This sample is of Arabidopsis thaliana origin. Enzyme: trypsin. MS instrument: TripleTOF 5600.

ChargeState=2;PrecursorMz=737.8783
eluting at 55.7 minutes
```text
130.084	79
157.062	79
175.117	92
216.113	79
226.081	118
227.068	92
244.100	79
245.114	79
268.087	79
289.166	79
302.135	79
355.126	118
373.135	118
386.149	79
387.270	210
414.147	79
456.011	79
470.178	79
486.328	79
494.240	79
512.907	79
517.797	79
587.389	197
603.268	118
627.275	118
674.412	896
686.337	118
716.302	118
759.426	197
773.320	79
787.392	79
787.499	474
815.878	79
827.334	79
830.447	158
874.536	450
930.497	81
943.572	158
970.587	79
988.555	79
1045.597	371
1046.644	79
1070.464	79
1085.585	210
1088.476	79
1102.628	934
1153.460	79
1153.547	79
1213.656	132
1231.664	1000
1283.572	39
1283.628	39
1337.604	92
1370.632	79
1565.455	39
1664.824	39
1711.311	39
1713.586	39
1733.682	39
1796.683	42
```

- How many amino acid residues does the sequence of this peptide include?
  Length: 14 residues.

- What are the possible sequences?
  1) NEEGGNSISTVVLR	almost certain, 99%

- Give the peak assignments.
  [(175.117, "y1"), (226.081, "b2-H2O"), (227.068, "b2-NH3"), (355.126, "b3-H2O"), (373.135, "b3"), (387.270, "y3"), (587.389, "y5"), (674.412, "y6"), (787.499, "y7"), (874.536, "y8"), (970.587, "y9-H2O"), (1045.597, "y10"), (1070.464, "b11-H2O"), (1085.585, "y11-NH3"), (1088.476, "b11"), (1102.628, "y11"), (1213.656, "y12-H2O"), (1231.664, "y12"), (1283.628, "b13-NH3")]

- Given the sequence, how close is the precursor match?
  We calculate m/z 737.8784, so the error is -0.2 ppm.

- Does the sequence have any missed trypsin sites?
  None.

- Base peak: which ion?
  The ion y12 accounts for m/z 1231.664: the last 12 residues (EGGNSISTVVLR), charge 1+.

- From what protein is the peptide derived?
  T-complex protein 1 subunit theta (CCT8, Q94K05), residues 368 to 381.